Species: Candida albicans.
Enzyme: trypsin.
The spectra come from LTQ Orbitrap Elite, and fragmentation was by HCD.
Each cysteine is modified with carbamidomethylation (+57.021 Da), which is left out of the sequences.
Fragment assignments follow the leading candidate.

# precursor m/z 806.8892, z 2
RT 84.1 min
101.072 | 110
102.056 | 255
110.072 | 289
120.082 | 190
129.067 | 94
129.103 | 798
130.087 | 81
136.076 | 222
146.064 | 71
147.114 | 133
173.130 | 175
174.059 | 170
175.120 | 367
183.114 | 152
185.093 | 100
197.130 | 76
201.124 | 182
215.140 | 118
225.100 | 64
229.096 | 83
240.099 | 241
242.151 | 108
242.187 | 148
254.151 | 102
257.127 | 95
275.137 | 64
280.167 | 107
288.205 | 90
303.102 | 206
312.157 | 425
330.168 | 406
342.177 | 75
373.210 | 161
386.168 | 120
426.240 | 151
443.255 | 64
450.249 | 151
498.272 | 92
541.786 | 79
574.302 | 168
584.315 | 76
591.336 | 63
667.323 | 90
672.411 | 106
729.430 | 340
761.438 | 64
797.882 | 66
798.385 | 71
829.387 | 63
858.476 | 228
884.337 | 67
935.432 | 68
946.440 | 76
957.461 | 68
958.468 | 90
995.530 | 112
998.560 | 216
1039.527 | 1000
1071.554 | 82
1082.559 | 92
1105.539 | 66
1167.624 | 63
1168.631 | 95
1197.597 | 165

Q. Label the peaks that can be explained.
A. 175.120 is y1 +R; 288.205 is y2 +I; 672.411 is y6; 729.430 is y7 +G; 858.476 is y8 +E; 995.530 is y9 +H; 498.272 is y9++; 1082.559 is y10 +S; 541.786 is y10++; 1197.597 is y11 +D; 174.059 is b1 +(+42.01)-M; 303.102 is b2 +E; 884.337 is b7; 146.064 is a1; 797.882 is precursor-H2O++; 798.385 is precursor-NH3++; 102.056 is immonium E; 110.072 is immonium H

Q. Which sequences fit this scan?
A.
1. (+42.01)-MEIDSHEGPSVTIR [0.99]

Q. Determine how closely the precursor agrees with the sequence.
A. By calculation the m/z is 806.8854, which means an error of +4.7 ppm.